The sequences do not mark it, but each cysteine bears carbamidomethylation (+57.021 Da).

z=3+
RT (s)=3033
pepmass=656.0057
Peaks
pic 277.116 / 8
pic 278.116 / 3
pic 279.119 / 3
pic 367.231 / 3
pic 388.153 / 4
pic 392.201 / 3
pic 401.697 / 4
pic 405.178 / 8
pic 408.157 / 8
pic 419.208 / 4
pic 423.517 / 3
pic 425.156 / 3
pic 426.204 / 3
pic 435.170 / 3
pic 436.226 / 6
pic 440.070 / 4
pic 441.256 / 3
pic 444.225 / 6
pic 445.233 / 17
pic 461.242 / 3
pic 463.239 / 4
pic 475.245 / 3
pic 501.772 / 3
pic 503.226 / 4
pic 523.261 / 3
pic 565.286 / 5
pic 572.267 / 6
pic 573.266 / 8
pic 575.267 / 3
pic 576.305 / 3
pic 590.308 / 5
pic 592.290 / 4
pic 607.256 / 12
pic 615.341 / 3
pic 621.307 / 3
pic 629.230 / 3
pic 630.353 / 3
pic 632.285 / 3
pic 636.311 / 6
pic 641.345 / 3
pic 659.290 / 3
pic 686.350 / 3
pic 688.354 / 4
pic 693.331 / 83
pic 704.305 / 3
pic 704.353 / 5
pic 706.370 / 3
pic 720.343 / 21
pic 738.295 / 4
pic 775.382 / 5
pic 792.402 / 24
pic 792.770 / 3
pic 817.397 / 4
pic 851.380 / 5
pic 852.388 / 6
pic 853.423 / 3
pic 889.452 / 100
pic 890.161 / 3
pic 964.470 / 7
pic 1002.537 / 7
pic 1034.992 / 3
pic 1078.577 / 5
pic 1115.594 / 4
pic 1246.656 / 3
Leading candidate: LAMQEFMILPVGAENFR 99%
Modified residues: none
Elemental formula: C89H140N22O24S2
Theoretical neutral mass: 1964.9852 Da
Precursor error: +5.1 ppm
Intensity explained: 70%
Cleavages seen: 10 of 16
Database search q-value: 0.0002
Assigned peaks: 277.12 -> int(EF) | 279.12 -> int(FM) | 367.23 -> int(LPVG) | 392.20 -> int(FMI) | 405.18 -> int(QEF) | 408.16 -> int(EFM) | 419.21 -> y3-NH3 | 436.23 -> y3 | 444.23 -> b4 | 445.23 -> y8^2 | 501.77 -> y9^2 | 573.27 -> b5 | 636.31 -> y5 | 688.35 -> y12-H2O^2 | 693.33 -> y6 | 720.34 -> b6 | 775.38 -> y7-NH3 | 792.40 -> y7 | 817.40 -> y14-NH3^2 | 851.38 -> b7 | 889.45 -> y8 | 964.47 -> b8 | 1002.54 -> y9 | 1246.66 -> y11

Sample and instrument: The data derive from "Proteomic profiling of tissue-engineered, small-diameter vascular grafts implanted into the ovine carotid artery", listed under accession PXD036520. The sample comes from Ovis aries. Protein digestion was performed with trypsin. Analysis was carried out on timsTOF Pro.